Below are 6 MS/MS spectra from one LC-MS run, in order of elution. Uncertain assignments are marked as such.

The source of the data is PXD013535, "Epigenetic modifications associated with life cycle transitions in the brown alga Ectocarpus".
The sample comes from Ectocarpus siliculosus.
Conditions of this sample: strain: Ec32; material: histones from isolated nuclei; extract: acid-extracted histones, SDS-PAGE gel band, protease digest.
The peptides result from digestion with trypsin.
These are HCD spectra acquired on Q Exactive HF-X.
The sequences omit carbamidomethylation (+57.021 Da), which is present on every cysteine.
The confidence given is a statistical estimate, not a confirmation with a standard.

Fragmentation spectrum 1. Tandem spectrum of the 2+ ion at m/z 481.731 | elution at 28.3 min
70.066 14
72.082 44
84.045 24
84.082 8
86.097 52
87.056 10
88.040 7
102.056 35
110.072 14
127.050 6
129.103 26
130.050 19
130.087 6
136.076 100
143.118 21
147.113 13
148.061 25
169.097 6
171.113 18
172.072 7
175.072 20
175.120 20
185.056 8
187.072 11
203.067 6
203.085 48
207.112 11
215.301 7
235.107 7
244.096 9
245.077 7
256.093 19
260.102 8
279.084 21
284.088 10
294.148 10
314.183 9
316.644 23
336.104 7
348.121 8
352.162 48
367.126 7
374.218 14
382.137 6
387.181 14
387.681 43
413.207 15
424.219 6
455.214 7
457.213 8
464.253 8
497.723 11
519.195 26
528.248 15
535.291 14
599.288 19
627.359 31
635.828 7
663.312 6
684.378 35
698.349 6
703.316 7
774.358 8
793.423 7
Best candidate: M(+15.99)MGPGVAAGR (0.50); or MM(+15.99)GPGVAAGR (0.40)
Too few site-determining ions to place the modification firmly.
Protein match: RRM domain-containing protein (Esi_0079_0044, D7G6S0) | Species: Ectocarpus siliculosus
Peak annotations for the leading candidate: 72.082 immonium V, 684.378 y8, 627.359 y7, 279.084 b2, 175.120 y1, 374.218 y4, 70.066 immonium P, 314.183 y7++, 336.104 b3

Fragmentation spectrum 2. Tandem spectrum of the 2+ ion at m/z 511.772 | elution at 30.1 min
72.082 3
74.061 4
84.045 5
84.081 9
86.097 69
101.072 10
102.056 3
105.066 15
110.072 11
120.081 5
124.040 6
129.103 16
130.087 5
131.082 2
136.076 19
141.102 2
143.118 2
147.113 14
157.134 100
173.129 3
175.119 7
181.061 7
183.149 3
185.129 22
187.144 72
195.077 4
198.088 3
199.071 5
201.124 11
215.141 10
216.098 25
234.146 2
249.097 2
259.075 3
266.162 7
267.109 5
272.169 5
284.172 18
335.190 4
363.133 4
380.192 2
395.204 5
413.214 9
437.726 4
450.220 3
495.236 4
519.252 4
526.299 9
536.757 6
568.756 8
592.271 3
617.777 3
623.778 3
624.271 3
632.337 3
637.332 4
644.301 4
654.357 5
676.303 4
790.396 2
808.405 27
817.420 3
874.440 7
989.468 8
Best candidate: TIGSTLDTSK (0.99)
Calculated monoisotopic mass: 1021.5292 Da | Bond coverage: 5 of 9 | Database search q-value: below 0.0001 | Protein match: Eukaryotic initiation factor 4G (EIF4G2, D7G664) | Species: Ectocarpus siliculosus
Peak annotations: 187.144 a2, 86.097 immonium L/I, 808.405 y8, 129.103 y1-H2O, 147.113 y1, 215.141 b2, 84.081 immonium K-NH3, 130.087 y1-NH3, 335.190 y3, 74.061 a1, 450.220 y4, 790.396 y8-H2O, 234.146 y2

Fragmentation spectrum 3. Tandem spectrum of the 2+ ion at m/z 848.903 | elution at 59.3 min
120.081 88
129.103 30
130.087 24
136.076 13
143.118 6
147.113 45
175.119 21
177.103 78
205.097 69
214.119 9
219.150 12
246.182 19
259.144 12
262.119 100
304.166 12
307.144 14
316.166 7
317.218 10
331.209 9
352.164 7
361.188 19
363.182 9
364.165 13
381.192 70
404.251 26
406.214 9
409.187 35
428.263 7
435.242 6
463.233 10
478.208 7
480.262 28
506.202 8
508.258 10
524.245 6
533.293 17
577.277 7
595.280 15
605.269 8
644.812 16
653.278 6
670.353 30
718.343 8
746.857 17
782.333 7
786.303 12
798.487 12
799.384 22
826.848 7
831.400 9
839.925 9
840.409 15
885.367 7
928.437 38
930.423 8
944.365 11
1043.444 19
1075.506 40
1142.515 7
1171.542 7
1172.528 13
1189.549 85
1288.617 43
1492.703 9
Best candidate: GFGFVNFEEHESAVK (0.99)
Calculated monoisotopic mass: 1695.7893 Da | Bond coverage: 12 of 14 | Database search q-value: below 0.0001 | Protein match: Polyadenylate-binding protein (PABP, D8LTD5) | Species: Ectocarpus siliculosus
Peak annotations: 262.119 b3, 120.081 immonium F, 1189.549 y10, 177.103 a2, 381.192 a4, 205.097 b2, 147.113 y1, 1288.617 y11, 1075.506 y9, 928.437 y8, 409.187 b4, 670.353 y6, 129.103 y1-H2O, 480.262 a5, 404.251 y4, 130.087 y1-NH3, 361.188 int. FVN, 246.182 y2, 746.857 y13++, 533.293 y5, 644.812 y11++, 595.280 y10++, 1172.528 y10-NH3, 304.166 int. GFV, 508.258 b5, 317.218 y3, 1492.703 y13, 214.119 int. VN, 718.343 y12++, 605.269 b6-NH3, 1171.542 y10-H2O, 352.164 int. FGF

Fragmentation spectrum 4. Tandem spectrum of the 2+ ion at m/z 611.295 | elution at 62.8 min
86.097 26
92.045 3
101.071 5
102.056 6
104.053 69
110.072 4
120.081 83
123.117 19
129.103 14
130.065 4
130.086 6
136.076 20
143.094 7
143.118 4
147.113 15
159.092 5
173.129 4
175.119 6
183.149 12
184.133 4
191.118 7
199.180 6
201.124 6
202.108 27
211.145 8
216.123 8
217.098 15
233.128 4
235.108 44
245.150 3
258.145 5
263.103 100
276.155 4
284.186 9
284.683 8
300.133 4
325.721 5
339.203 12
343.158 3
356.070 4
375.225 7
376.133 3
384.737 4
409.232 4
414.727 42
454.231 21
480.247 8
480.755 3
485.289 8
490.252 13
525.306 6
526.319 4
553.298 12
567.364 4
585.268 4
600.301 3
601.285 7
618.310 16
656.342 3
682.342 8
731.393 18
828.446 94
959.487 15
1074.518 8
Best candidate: FDMPLQDVEK (0.99)
Calculated monoisotopic mass: 1220.5747 Da | Bond coverage: 9 of 9 | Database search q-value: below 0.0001 | Protein match: 40S ribosomal protein S15a (Esi_0051_0091, D7G3J4) | Species: Ectocarpus siliculosus
Peak annotations: 263.103 b2, 828.446 y7, 120.081 immonium F, 104.053 immonium M, 235.108 a2, 414.727 y7++, 86.097 immonium L/I, 454.231 int. PLQD, 731.393 y6, 618.310 y5, 147.113 y1, 959.487 y8, 129.103 y1-H2O, 490.252 y4, 339.203 int. PLQ, 553.298 int. PLQDV, 183.149 int. PL-CO, 480.247 y8++, 682.342 int. PLQDVE, 211.145 int. PL, 1074.518 y9, 375.225 y3, 601.285 y5-NH3, 130.086 y1-NH3, 102.056 immonium E, 101.071 immonium Q, 258.145 y2-H2O, 276.155 y2, 343.158 int. QDV, 600.301 y5-H2O, 376.133 b3-H2O

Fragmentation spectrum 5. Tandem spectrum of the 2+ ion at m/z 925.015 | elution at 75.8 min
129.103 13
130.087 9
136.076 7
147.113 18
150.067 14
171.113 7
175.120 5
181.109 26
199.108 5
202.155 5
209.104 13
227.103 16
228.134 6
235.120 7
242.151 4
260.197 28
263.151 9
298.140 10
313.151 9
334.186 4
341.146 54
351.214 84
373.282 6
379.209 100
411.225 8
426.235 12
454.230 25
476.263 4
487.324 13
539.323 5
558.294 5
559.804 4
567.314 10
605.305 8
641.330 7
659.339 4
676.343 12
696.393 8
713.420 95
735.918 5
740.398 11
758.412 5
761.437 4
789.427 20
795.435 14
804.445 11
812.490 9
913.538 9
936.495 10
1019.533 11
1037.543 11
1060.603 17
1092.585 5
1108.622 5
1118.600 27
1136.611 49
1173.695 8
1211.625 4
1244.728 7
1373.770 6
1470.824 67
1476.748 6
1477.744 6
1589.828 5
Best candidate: GIAHPEAIFTVPENILK (0.99)
Calculated monoisotopic mass: 1848.0145 Da | Bond coverage: 14 of 16 | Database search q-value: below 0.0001 | Protein match: Beta-hydroxyacyl-ACP dehydratase (Esi_0309_0028, D7FWP0) | Species: Ectocarpus siliculosus
Peak annotations: 379.209 b4, 713.420 y6, 351.214 a4, 1470.824 y13, 341.146 int. PEN, 1136.611 b11, 260.197 y2, 1118.600 b11-H2O, 181.109 int. AH-CO, 454.230 int. PENI, 789.427 b8, 147.113 y1, 1060.603 y9, 227.103 int. PE, 487.324 y4, 129.103 y1-H2O, 209.104 int. AH, 676.343 b7, 804.445 y14++, 1037.543 b10, 1019.533 b10-H2O, 298.140 int. PEA, 936.495 b9, 567.314 int. PENIL, 913.538 y8, 812.490 y7, 130.087 y1-NH3, 696.393 y6-NH3, 605.305 b6, 1173.695 y10, 411.225 int. PEAI, 235.120 int. HP, 1244.728 y11, 171.113 b2, 1477.744 b14 13C, 373.282 y3, 228.134 int. NI, 1476.748 b14, 1373.770 y12, 1589.828 b15, 735.918 y13++, 558.294 int. PEAIF, 199.108 int. PE-CO, 1108.622 a11, 559.804 b11-H2O++, 761.437 a8, 659.339 int. PEAIFT, 242.151 b3, 476.263 b5

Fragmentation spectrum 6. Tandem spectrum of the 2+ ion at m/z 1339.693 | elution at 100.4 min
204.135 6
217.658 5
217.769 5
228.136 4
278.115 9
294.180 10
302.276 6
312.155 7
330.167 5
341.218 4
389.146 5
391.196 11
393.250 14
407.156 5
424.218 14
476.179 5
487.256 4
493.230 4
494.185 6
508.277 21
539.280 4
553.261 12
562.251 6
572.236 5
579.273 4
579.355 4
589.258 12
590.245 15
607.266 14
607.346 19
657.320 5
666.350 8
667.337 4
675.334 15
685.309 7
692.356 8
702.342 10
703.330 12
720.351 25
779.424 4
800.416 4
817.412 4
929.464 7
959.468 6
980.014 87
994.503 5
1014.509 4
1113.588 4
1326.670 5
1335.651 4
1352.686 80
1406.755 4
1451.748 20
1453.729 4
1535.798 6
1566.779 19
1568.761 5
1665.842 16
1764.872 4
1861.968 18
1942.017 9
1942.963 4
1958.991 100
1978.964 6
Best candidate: LSEYNLPPVVDVPGGFNTLLEGYGK (0.99)
Calculated monoisotopic mass: 2677.3639 Da | Bond coverage: 15 of 24 | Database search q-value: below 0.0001 | Protein match: PsbP C-terminal domain-containing protein (Esi_0368_0002, D8LLI1) | Species: Ectocarpus siliculosus
Peak annotations: 1958.991 y19, 980.014 y19++, 1352.686 y13, 720.351 b6, 508.277 int. PPVVD, 1451.748 y14, 1566.779 y15, 607.346 int. PPVVDV, 1861.968 y18, 1665.842 y16, 590.245 b5-NH3, 424.218 y4, 607.266 b5, 393.250 int. PPVV, 703.330 b6-NH3, 589.258 b5-H2O, 553.261 y5, 391.196 int. YNL, 294.180 int. PPV, 702.342 b6-H2O, 1942.017 y19-NH3, 278.115 int. YN, 666.350 y6, 692.356 a6, 312.155 b3-H2O, 494.185 int. SEYN, 204.135 y2, 330.167 b3, 407.156 int. EYN, 994.503 y9, 1326.670 b12, 389.146 int. EYN-H2O, 579.273 a5, 779.424 y7, 228.136 int. NL, 493.230 b4, 817.412 b7, 1335.651 y13-NH3